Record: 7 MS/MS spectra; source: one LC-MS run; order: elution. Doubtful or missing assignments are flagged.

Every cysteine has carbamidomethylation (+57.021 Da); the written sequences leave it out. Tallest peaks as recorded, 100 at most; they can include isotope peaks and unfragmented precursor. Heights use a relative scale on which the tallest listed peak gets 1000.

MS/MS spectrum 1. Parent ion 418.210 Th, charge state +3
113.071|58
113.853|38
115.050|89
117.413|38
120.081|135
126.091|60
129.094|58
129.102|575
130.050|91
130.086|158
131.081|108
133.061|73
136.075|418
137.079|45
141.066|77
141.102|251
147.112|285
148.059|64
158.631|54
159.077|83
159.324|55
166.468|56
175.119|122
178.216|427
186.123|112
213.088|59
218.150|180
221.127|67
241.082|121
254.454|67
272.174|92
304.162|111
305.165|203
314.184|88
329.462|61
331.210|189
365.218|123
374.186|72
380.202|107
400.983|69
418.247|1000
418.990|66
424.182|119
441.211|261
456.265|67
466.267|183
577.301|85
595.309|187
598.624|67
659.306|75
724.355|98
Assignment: GTK(gg)QEETFAK
Posterior probability: 99%
Competing matches: none
Molecular formula: C53H85N15O20; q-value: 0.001; From protein: DNA repair protein complementing XP-C cells (XPC, Q01831); Organism: Homo sapiens; Order not fixed by the main ion series: G1-T2, K3-Q4
Fragment matches: y1-H2O 129.102 | y1 147.112 | y5 595.309 | y4 466.267 | y2 218.150 | y1-NH3 130.086 | immonium F 120.081 | y3 365.218 | a2 131.081 | y6 724.355 | y5-H2O 577.301 | b2 159.077 | b2-H2O 141.066

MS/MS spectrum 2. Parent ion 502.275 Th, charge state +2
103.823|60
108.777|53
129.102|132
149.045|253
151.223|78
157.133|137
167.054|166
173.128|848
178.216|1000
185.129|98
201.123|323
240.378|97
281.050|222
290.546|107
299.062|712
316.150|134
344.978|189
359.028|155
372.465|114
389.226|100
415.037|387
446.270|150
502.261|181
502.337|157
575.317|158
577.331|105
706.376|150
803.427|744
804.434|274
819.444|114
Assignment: TVDIEGK(gg)K
Posterior probability: 95%
Competing matches: none
Molecular formula: C42H74N12O16; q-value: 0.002; From protein: Ras-related protein Rab-13 (RAB13, P51153); Organism: Homo sapiens; Order not fixed by the main ion series: T1-V2, G6-K8
Fragment matches: a2 173.128 | y6 803.427 | b2 201.123 | y6 13C 804.434 | y4 575.317 | y3 446.270 | b3 316.150 | y1-H2O 129.102

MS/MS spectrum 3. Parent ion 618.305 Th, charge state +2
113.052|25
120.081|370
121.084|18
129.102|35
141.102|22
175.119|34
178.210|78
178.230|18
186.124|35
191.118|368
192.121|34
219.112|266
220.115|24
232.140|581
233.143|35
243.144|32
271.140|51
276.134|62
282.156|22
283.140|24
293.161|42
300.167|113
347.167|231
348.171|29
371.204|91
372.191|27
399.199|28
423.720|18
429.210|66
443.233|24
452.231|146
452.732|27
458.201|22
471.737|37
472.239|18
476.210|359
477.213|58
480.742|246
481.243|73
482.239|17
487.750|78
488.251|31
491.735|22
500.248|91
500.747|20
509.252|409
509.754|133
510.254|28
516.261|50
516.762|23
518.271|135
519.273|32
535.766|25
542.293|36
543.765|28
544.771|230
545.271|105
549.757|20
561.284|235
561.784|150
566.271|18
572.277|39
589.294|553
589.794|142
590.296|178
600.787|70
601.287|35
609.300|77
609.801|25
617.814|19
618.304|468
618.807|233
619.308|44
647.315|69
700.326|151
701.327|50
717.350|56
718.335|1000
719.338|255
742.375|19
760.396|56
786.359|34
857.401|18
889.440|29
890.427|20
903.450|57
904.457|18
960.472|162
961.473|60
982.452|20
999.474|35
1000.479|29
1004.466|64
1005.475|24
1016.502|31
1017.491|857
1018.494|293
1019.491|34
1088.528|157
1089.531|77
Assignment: QFK(gg)EEDGLR
Posterior probability: 90%
Competing matches: none
Molecular formula: C52H82N16O19; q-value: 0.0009; From protein: Vesicle-associated membrane protein-associated protein B/C (VAPB, O95292); Organism: Homo sapiens; Order not fixed by the main ion series: Q1-F2, E5-L8
Fragment matches: y6 718.335 | y5 589.294 | p++ 618.304 | immonium F 120.081 | y6 13C 719.338 | y7++ 480.742 | p++ 13C 618.807 | y5 13C 590.296 | y7 960.472 | y6-H2O 700.326 | b3 518.271 | p-H2O++ 609.300 | y7++ 13C 481.243 | b4 647.315 | b2 276.134 | y7 13C 961.473 | y6-H2O 13C 701.327 | p++ 13C2 619.308 | y7-H2O++ 471.737 | y1 175.119 | b3 13C 519.273 | p-H2O++ 13C 609.801 | y7-H2O++ 13C 472.239 | immonium F 13C 121.084

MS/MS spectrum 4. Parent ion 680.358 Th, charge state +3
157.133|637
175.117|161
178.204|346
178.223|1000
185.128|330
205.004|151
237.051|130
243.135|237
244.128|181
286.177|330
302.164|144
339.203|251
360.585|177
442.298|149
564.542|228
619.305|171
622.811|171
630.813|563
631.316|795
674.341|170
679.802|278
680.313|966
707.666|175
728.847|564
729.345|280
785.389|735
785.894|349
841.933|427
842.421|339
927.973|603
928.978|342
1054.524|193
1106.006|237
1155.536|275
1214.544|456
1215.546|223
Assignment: ALTALLK(gg)CGAEDHVEAVK
Posterior probability: 90%
Competing matches: none
Molecular formula: C87H147N25O29S; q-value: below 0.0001; From protein: Alanyl-tRNA editing protein Aarsd1 (AARSD1, Q9BTE6); Organism: Homo sapiens; Order not fixed by the main ion series: A1-L2, G9-K18
Fragment matches: y13++ 785.389 | a2 157.133 | y16++ 927.973 | y12++ 728.847 | y11 1214.544 | y14++ 841.933 | y13++ 13C 785.894 | b3 286.177 | b2 185.128 | y12++ 13C 729.345 | b4-H2O 339.203 | y11 13C 1215.546 | y10 1054.524

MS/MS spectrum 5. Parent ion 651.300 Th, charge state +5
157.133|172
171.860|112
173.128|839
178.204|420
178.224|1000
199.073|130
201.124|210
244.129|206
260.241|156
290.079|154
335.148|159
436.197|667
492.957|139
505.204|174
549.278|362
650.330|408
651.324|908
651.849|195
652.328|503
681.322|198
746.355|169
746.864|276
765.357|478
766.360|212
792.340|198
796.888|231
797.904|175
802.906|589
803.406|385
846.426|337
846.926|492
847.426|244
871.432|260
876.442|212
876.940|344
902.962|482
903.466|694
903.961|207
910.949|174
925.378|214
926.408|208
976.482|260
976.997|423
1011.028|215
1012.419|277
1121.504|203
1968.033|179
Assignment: TVYCNVHK(gg)HEPLVLFCESCDTLTCR
Posterior probability: 90%
Competing matches: none
Molecular formula: C137H214N40O44S4; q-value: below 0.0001; From protein: Transcription intermediary factor 1-beta (TRIM28, Q13263); Organism: Homo sapiens; Order not fixed by the main ion series: T1-V2, Y3-L12, C16-E17, D20-T21, C24-R25
Fragment matches: a2 173.128 | b14++ 13C 903.466 | y3 436.197 | b13++ 13C 846.926 | b14++ 902.962 | y6 765.357 | y4 549.278 | b13++ 846.426 | y8 1012.419 | b15++ 976.482 | b13++ 13C2 847.426 | b12++ 796.888 | y7 925.378 | y6 13C 766.360 | b2 201.124 | b14++ 13C2 903.961 | y2 335.148

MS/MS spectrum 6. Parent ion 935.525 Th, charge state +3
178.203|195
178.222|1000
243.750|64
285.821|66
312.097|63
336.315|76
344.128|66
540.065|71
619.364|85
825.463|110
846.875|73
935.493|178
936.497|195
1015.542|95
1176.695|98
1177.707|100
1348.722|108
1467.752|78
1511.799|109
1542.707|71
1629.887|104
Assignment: RISSNPVAK(gg)IIYGDPVTFLPHLPR
Posterior probability: 60%
Competing matches: none
Fragment matches: b8 825.463 | y13 1511.799 | y12 1348.722 | y10 13C 1177.707 | y10 1176.695 | y5 619.364

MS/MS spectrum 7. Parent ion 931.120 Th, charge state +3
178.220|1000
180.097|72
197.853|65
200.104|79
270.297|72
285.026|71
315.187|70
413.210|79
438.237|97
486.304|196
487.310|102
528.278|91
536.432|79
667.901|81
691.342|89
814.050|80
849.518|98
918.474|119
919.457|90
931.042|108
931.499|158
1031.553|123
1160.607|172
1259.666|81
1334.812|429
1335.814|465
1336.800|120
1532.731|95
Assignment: MSK(gg)TVDLQDAEEAVELVQYAYFK
Posterior probability: 90%
Competing matches: none
Molecular formula: C124H191N29O42S; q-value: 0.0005; From protein: DNA replication licensing factor MCM3 (MCM3, P25205); Organism: Homo sapiens; Order not fixed by the main ion series: M1-A13, V17-Q18, A20-K23
Fragment matches: y9 1160.607 | y8 1031.553 | y7 918.474 | y4 528.278 | y5 691.342 | y10 1259.666

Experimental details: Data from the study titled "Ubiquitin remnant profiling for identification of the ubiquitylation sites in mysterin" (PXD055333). Species sampled: Homo sapiens. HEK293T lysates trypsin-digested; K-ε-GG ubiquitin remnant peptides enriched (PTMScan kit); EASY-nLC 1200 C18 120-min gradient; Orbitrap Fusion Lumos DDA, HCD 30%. Conditions of this sample: strain: HEK293T; material: cells; genotype: mysterin wild type overexpression; extract: K-ε-GG ubiquitin remnant peptide enrichment. enzyme=trypsin. Mass spectrometer Orbitrap Fusion Lumos, fragmentation HCD.